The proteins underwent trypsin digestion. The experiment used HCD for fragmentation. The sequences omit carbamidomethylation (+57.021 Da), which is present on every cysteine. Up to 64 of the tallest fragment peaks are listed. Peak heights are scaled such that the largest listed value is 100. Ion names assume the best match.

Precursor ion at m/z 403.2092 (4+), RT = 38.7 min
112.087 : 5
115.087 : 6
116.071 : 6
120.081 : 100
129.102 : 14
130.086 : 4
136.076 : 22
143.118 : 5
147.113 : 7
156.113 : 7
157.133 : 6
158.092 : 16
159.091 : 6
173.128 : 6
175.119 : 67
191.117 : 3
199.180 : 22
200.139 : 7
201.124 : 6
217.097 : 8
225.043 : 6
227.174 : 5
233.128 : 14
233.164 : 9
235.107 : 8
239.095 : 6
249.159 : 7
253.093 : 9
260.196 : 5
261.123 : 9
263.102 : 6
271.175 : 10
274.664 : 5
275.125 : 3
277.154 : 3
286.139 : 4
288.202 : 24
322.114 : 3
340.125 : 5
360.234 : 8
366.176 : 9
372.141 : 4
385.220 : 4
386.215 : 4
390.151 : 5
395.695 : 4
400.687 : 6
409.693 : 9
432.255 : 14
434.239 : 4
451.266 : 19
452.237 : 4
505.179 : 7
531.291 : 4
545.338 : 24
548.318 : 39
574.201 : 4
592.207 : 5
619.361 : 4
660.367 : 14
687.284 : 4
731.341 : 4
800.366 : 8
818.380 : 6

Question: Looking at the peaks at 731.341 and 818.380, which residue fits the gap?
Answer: Peak-to-peak difference 87.039; matches serine (S), residue mass 87.032.

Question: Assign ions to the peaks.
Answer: 112.087 immonium R-17; 136.076 immonium Y; 158.092 y1-17; 173.128 int. SI-28; 175.119 y1; 199.180 a2; 201.124 int. SI; 227.174 b2; 233.128 int. PY-28; 249.159 int. YL-28; 253.093 int. DH; 261.123 int. PY; 271.175 y2-17; 274.664 y4^2; 275.125 int. HH; 277.154 int. YL; 288.202 y2; 322.114 int. HDS-18; 340.125 int. HDS; 366.176 b6^2; 390.151 int. DHH; 400.687 b7-18^2; 409.693 b7^2; 434.239 y3-17; 451.266 y3; 505.179 int. DHHD; 531.291 y4-17; 548.318 y4; 731.341 b6; 800.366 b7-18; 818.380 b7

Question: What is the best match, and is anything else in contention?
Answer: LLDHHDSIMPYLR
Match probability: 0.95